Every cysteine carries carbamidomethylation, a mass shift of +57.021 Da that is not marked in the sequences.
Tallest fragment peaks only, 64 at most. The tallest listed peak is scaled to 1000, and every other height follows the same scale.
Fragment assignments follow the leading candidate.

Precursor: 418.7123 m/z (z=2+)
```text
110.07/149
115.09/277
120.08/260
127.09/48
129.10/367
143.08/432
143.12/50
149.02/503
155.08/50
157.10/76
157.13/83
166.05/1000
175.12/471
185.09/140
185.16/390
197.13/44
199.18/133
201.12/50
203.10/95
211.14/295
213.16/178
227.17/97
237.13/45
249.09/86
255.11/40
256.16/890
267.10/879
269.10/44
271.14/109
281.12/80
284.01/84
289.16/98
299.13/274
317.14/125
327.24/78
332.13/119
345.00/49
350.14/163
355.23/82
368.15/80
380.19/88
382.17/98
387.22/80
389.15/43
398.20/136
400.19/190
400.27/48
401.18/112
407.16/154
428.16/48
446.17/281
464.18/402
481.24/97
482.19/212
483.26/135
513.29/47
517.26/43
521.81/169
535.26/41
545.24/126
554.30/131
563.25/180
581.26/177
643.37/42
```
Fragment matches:
115.09  a_2
129.10  internal VG-CO
143.08  b_2
157.10  internal VG
166.05  y_1
185.16  internal LV-CO
203.10  y_2-CH4SO
213.16  internal LV
249.09  y_2-H2O
256.16  b_3
267.10  y_2
317.14  internal GGTT
327.24  a_4
350.14  y_3-H2O
355.23  b_4
368.15  y_3
407.16  y_4-H2O
464.18  y_5-H2O
482.19  y_5
517.26  y_6-CH4SO
563.25  y_6-H2O
581.26  y_6
Best hit: AALVGGTTM(ox)
Reliability: confident
Competing matches: none close
PTMs: oxidation on M9; Chemical formula: C34H61N9O13S; Matched intensity: 55%; Bond coverage: 6 of 8; Observed mass: 835.410 Da; Stretches of unproven order: none

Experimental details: The sample analysed here came from Homo sapiens. Fragmented by HCD.